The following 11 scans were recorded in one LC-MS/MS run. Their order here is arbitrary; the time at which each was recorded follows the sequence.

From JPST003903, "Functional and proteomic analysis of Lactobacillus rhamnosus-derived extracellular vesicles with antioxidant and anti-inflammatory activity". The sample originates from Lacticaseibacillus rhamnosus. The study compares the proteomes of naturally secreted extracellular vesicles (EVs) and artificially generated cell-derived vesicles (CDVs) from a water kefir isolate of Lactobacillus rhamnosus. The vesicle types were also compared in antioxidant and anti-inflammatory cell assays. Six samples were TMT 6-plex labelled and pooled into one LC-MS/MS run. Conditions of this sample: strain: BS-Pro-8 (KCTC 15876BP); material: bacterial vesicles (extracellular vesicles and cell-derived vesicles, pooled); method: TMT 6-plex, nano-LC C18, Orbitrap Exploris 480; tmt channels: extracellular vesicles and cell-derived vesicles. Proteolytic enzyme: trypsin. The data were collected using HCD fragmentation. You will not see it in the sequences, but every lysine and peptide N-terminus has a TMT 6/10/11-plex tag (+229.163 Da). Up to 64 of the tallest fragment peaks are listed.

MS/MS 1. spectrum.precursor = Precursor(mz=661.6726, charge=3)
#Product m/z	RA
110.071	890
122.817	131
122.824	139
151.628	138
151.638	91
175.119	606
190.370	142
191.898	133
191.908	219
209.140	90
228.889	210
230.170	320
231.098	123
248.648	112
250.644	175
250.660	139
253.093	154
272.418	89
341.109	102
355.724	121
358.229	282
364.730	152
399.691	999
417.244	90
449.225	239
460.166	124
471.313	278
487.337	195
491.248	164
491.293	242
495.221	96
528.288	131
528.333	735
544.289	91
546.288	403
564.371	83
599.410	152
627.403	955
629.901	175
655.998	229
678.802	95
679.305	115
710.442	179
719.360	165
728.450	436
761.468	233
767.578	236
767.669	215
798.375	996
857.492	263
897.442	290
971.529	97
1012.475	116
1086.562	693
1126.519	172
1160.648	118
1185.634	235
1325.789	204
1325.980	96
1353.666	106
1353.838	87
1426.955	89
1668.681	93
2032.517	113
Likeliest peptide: QLGVTENDVHDEIER (secure, 99%)
Marked peaks: H immonium 110.071 | y1 175.119 | intact tag 230.170 | internal-TE 231.098 | internal-HD 253.093 | b1 358.229 | y6^2+ 399.691 | y3 417.244 | y7^2+ 449.225 | internal-TEND 460.166 | b2 471.313 | internal-HDEI 495.221 | b3 528.333 | y4 546.288 | a4 599.410 | b4 627.403 | precursor-NH3^3+ 655.998 | y11^2+ 678.802 | y11^2+ M+1 679.305 | b5-H2O 710.442 | b11^2+ 719.360 | b5 728.450 | y6 798.375 | b6 857.492 | y7 897.442 | b7 971.529 | y8 1012.475 | b8 1086.562 | y9 1126.519 | b9 1185.634
Eluted at 71.4 min

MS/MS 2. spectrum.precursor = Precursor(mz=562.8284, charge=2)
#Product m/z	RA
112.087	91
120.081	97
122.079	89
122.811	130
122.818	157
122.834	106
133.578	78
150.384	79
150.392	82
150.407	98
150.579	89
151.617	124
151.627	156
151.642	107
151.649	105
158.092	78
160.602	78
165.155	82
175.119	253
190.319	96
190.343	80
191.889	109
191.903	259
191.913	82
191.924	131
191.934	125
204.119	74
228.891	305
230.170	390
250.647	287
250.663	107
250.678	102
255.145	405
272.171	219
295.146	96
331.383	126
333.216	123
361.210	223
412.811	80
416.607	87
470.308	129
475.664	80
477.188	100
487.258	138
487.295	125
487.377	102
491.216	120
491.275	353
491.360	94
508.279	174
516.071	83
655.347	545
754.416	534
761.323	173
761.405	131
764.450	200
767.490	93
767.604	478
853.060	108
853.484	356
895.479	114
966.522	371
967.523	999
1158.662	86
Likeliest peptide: MFFVVPR (secure, 99%)
Marked peaks: R-NH3 immonium 112.087 | F immonium 120.081 | y1-NH3 158.092 | y1 175.119 | intact tag 230.170 | y2-NH3 255.145 | y2 272.171 | a1 333.216 | b1 361.210 | y4 470.308 | b2 508.279 | b3 655.347 | b4 754.416 | y6 764.450 | b5 853.484
Eluted at 126.4 min

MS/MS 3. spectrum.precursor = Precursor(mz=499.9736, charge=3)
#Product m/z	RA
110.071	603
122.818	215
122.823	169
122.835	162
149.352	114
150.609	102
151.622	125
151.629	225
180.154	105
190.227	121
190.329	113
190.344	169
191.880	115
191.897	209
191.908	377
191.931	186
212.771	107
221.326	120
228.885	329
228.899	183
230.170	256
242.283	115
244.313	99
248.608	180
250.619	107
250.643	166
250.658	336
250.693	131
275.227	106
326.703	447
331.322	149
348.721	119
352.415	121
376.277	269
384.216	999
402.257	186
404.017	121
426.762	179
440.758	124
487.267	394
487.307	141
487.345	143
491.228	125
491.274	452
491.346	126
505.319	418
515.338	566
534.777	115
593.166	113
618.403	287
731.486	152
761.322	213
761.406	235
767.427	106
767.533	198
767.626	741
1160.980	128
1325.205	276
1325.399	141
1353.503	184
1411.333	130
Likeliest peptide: TAIHDLLEK (secure, 99%)
Marked peaks: H immonium 110.071 | intact tag 230.170 | b4^2+ 326.703 | y1 376.277 | b5^2+ 384.216 | b2 402.257 | b6^2+ 440.758 | y2-H2O 487.307 | a3 487.345 | y2 505.319 | b3 515.338 | y3 618.403 | y4 731.486 | b5 767.427
Eluted at 93.0 min

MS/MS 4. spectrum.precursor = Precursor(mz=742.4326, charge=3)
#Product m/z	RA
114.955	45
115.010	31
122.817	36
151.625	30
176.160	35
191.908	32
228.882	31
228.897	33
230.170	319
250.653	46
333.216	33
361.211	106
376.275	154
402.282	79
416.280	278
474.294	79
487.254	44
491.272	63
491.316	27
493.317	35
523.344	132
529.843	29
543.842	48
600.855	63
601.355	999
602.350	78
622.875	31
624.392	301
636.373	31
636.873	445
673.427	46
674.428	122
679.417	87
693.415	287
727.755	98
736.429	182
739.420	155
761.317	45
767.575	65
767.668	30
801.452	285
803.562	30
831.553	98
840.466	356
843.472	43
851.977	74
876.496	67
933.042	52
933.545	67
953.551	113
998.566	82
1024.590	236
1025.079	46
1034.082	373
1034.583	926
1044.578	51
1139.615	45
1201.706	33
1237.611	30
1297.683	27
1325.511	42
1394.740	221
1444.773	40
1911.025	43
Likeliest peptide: MLKPGTDAITDTFK (secure, 99%)
Marked peaks: intact tag 230.170 | a1 333.216 | b1 361.211 | y1 376.275 | b3^2+ 416.280 | b2 474.294 | b5^2+ 493.317 | y2 523.344 | b6^2+ 543.842 | b7^2+ 601.355 | y3 624.392 | b8^2+ 636.873 | b9^2+ 693.415 | precursor-H2O^3+ 736.429 | y4 739.420 | b11^2+ 801.452 | a3 803.562 | b3 831.553 | y5 840.466 | b12^2+ 851.977 | y12^2+ 876.496 | y13^2+ 933.042 | y13^2+ M+1 933.545 | y6 953.551 | y7 1024.590 | y8 1139.615 | b7 1201.706 | y10 1297.683 | y11 1394.740
Eluted at 129.4 min

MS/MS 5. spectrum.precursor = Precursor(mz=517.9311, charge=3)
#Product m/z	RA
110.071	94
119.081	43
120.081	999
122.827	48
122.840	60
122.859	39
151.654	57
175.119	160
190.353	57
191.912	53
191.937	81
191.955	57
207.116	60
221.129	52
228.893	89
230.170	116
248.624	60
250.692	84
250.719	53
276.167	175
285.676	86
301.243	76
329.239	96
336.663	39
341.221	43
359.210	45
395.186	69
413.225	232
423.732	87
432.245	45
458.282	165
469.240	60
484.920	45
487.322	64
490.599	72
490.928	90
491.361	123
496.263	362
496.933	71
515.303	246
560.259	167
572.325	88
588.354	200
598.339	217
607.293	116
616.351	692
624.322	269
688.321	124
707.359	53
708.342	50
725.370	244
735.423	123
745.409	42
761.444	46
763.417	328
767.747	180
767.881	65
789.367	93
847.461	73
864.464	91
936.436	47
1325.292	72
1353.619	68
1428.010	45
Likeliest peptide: VEGTFTQM[Oxidation]HTR (secure, 99%)
Marked peaks: H immonium 110.071 | F immonium 120.081 | y1 175.119 | y3^2+ 207.116 | intact tag 230.170 | y2 276.167 | a1 301.243 | b1 329.239 | y6^2+ 395.186 | y3 413.225 | b2 458.282 | y4-CH4SO 496.263 | b3 515.303 | y4 560.259 | a4 588.354 | b4-H2O 598.339 | b4 616.351 | y5-CH4SO 624.322 | y5 688.321 | y6-CH4SO 725.370 | a5 735.423 | b5-H2O 745.409 | b5 763.417 | y6 789.367 | b6 864.464 | y7 936.436
Eluted at 37.2 min

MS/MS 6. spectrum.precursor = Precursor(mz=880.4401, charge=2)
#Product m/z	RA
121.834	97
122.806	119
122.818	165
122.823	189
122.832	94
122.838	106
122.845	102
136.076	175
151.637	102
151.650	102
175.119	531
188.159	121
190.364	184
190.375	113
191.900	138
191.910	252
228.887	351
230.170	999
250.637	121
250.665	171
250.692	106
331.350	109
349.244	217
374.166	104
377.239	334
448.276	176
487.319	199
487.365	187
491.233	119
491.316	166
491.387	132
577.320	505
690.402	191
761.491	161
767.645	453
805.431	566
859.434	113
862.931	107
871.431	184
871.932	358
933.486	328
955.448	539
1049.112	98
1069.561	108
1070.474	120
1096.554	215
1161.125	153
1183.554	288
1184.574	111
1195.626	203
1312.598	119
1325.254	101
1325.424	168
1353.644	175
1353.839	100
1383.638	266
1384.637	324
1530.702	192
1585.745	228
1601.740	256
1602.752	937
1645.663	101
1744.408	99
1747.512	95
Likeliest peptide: FAELDQYVSSSER (secure, 99%)
Marked peaks: Y immonium 136.076 | y1 175.119 | intact tag 230.170 | a1 349.244 | y3-NH3 374.166 | b1 377.239 | b2 448.276 | b3 577.320 | b4 690.402 | b5 805.431 | precursor-H2O^2+ 871.431 | precursor-NH3^2+ 871.932 | b6 933.486 | y8 955.448 | y9 1070.474 | b7 1096.554 | y10 1183.554 | b8 1195.626 | y11 1312.598 | y12 1383.638 | y12 M+1 1384.637 | b12 1585.745
Eluted at 116.2 min

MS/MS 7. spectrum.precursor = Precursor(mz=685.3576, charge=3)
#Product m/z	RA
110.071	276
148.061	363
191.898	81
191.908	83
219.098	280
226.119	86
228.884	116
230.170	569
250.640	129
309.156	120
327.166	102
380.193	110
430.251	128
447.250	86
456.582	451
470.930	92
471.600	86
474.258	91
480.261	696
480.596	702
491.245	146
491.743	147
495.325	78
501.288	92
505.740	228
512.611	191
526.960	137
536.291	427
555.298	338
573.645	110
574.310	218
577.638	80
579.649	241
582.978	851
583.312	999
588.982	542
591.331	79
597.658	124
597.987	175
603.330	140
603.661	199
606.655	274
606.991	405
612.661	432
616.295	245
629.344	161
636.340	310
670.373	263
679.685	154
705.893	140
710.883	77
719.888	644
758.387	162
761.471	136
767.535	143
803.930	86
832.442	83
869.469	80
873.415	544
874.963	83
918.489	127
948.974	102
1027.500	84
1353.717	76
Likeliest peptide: AEAQEDHKAPAGTAAE (secure, 99%)
Marked peaks: H immonium 110.071 | y1 148.061 | y2 219.098 | internal-PAG 226.119 | intact tag 230.170 | internal-PAGT 327.166 | b2 430.251 | b3 501.288 | b7^2+ 505.740 | y10^2+ 591.331 | y7 616.295 | b4 629.344 | precursor-NH3^3+ 679.685 | b9-H2O^2+ 710.883 | b9^2+ 719.888 | b5 758.387 | b11^2+ 803.930 | b12^2+ 832.442 | b6 873.415 | b14^2+ 918.489
Eluted at 29.6 min

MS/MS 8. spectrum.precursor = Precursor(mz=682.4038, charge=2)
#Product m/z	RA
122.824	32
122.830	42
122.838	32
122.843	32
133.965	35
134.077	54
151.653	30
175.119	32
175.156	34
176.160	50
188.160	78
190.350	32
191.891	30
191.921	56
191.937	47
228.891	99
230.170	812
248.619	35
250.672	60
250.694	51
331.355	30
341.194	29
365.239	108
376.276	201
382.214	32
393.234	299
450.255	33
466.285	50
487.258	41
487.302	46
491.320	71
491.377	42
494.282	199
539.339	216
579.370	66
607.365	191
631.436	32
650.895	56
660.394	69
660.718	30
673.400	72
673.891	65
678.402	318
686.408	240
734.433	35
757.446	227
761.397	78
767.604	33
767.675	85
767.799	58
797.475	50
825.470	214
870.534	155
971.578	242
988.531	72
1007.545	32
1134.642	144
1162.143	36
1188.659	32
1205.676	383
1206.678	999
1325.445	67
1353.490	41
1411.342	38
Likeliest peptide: YTLAFYK (secure, 99%)
Marked peaks: intact tag 230.170 | a1 365.239 | y1 376.276 | b1 393.234 | a2 466.285 | b2 494.282 | y2 539.339 | a3 579.370 | b3 607.365 | b4-H2O 660.394 | precursor-H2O^2+ 673.400 | precursor-NH3^2+ 673.891 | b4 678.402 | y3 686.408 | y4 757.446 | a5 797.475 | b5 825.470 | y5 870.534 | y6 971.578 | b6 988.531
Eluted at 114.5 min

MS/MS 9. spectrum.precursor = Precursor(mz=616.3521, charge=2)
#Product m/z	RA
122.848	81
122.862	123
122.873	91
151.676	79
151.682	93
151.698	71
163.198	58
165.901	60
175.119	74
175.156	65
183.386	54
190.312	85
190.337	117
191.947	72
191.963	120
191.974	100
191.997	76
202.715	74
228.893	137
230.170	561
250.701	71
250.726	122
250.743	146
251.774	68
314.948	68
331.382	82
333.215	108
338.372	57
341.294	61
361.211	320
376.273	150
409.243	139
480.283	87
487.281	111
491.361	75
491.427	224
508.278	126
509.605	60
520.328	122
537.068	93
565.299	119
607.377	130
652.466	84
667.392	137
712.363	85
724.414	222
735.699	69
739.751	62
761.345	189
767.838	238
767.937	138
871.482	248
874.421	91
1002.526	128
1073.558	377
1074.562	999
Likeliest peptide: MFGFGSK (secure, 99%)
Marked peaks: intact tag 230.170 | a1 333.215 | b1 361.211 | y1 376.273 | a2 480.283 | b2 508.278 | y3 520.328 | b3 565.299 | y4 667.392 | b4 712.363 | y5 724.414 | y6 871.482
Eluted at 109.2 min

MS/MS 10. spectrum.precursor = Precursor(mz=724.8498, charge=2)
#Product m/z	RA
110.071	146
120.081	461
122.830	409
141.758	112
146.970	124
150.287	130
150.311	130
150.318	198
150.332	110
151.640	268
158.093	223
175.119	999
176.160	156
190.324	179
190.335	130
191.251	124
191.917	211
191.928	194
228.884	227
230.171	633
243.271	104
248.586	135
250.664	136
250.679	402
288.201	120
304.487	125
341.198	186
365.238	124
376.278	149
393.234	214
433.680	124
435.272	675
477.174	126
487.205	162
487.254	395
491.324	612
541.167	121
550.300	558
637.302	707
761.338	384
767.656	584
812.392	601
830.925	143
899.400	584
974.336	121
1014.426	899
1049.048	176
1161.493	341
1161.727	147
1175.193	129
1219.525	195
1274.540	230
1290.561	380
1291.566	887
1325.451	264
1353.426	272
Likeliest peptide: YEDFDDFLR (secure, 99%)
Marked peaks: F immonium 120.081 | y1-NH3 158.093 | y1 175.119 | intact tag 230.171 | y2 288.201 | a1 365.238 | b1 393.234 | y3 435.272 | y4 550.300 | b3 637.302 | y6 812.392 | b5 899.400 | b6 1014.426 | b7 1161.493
Eluted at 128.9 min

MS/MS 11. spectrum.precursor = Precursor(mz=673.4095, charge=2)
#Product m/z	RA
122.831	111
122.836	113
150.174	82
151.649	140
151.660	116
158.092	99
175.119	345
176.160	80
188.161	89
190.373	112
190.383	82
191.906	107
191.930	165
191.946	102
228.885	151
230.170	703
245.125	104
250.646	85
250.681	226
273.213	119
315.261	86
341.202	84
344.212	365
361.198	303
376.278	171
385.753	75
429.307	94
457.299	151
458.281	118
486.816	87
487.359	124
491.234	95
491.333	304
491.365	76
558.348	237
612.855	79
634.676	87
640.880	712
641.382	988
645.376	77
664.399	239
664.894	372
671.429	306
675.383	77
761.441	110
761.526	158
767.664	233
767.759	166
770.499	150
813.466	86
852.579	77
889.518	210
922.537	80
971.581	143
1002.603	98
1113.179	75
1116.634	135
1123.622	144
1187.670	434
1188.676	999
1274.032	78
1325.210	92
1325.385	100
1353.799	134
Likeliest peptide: NITIVSNLSR (probable, 90%)
Marked peaks: y1-NH3 158.092 | y1 175.119 | intact tag 230.170 | y2-NH3 245.125 | b1 344.212 | a2 429.307 | b2 457.299 | b3 558.348 | precursor-H2O^2+ 664.399 | precursor-NH3^2+ 664.894 | b4 671.429 | y6 675.383 | b5 770.499 | y8 889.518 | b7 971.581 | y9 1002.603
Eluted at 93.9 min